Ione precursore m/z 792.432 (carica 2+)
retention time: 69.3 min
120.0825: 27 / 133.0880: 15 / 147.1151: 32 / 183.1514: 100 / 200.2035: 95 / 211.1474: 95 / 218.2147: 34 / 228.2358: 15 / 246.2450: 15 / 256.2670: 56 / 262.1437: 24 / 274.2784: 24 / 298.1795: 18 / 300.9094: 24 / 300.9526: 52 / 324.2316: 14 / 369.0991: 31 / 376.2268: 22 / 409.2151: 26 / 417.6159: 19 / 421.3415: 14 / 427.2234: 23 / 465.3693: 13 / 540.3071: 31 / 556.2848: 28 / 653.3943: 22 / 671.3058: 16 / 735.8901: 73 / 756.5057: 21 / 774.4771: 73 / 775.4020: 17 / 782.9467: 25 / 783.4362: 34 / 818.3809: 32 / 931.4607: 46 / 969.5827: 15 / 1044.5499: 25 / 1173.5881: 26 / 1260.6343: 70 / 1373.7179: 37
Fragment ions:
m/z 120.0825: immonium F
m/z 147.1151: y1
m/z 183.1514: a2
m/z 211.1474: b2
m/z 262.1437: y2
m/z 298.1795: internal PLS
m/z 324.2316: b3
m/z 409.2151: y3
m/z 427.2234: internal PLSE
m/z 540.3071: b5
m/z 556.2848: y4
m/z 653.3943: b6
m/z 671.3058: y5
m/z 735.8901: y12^2
m/z 783.4362: precursor-18^2
m/z 818.3809: y6
m/z 931.4607: y7
m/z 1044.5499: y8
m/z 1173.5881: y9
m/z 1260.6343: y10
m/z 1373.7179: y11
Call: IPLSEIIFDFFDK
Confidence in the match: firm
Modified residues: none | Elemental formula: C78H114N14O21 | Monoisotopic mass: 1582.8283 Da | Intensity explained: 58% | Bonds covered: 12 of 12 | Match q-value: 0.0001 | Observed mass: 1582.849 Da | Order not shown by the fragments: none

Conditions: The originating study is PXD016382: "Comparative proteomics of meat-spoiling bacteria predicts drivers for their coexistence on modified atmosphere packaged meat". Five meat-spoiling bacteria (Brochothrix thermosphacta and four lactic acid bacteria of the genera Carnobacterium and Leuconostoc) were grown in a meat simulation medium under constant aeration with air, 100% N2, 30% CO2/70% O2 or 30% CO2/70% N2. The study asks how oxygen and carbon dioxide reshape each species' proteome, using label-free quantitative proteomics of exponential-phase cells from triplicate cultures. Protease for the digest: trypsin. Acquisition: HCD on Q Exactive HF-X.